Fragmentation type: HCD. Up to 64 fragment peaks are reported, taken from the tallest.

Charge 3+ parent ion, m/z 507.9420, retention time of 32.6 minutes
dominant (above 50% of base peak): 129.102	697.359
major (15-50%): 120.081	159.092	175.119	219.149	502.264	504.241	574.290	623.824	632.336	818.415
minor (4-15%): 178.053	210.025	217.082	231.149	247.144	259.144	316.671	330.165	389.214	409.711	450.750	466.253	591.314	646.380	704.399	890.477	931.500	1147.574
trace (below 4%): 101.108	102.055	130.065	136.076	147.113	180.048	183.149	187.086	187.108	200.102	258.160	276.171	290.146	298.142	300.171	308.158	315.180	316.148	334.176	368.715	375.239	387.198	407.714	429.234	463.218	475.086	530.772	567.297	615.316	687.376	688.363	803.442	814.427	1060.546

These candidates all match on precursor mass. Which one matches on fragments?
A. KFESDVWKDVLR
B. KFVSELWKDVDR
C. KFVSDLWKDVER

Chosen: B (KFVSELWKDVDR). b and y ions matched: 4 for A, 22 for B and 9 for C.

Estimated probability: 0.99
Peak annotations:
y1 175.12
y2 290.15
y3 389.21
y4 504.24
y5 632.34
y5²⁺ 316.67
y6 818.42
y6²⁺ 409.71
y7 931.50
y7²⁺ 466.25
y8 1060.55
y8²⁺ 530.77
y9 1147.57
y9²⁺ 574.29
y10²⁺ 623.82
y11²⁺ 697.36
b2 276.17
b3 375.24
b5 591.31
b6 704.40
b7 890.48
b9²⁺ 567.30
y5-NH3 615.32
y5-NH3²⁺ 308.16
b2-H2O 258.16
b2-NH3 259.14
b6-NH3 687.38
a1 101.11
p-NH3³⁺ 502.26
internal VS 187.11
internal SE 217.08
internal FV-CO 219.15
internal FV 247.14
internal VSE-H2O 298.14
internal LW 300.17
internal WK 315.18
internal VSE 316.15
internal SEL 330.17
internal FVS 334.18
internal VSEL 429.23
internal FVSE 463.22
E immonium 102.06
F immonium 120.08
W immonium 159.09